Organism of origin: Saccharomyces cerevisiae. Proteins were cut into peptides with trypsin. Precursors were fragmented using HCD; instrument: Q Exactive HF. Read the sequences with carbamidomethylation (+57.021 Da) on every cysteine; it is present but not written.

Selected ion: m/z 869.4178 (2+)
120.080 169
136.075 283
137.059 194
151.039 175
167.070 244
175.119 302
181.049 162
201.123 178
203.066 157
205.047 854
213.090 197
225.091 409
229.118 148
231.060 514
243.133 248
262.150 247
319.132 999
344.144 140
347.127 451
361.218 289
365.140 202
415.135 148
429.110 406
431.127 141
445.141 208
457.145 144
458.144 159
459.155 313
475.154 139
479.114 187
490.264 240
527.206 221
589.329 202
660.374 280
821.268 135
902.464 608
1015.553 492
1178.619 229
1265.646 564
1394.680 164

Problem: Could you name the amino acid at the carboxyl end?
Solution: The residue is arginine (R).

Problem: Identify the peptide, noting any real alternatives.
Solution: N(deam)DLESYLNQAVEVSR, 95%

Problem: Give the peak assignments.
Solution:
y1	175.119
y2	262.150
y3	361.218
y4	490.264
y5	589.329
y6	660.374
y8	902.464
y9	1015.553
y10	1178.619
y11	1265.646
y12	1394.680
b2	231.060
b3	344.144
a2	203.066
int. DL-CO	201.123
int. DL	229.118
int. LE	243.133
imm(Y)	136.075

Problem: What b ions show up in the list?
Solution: b2 and b3.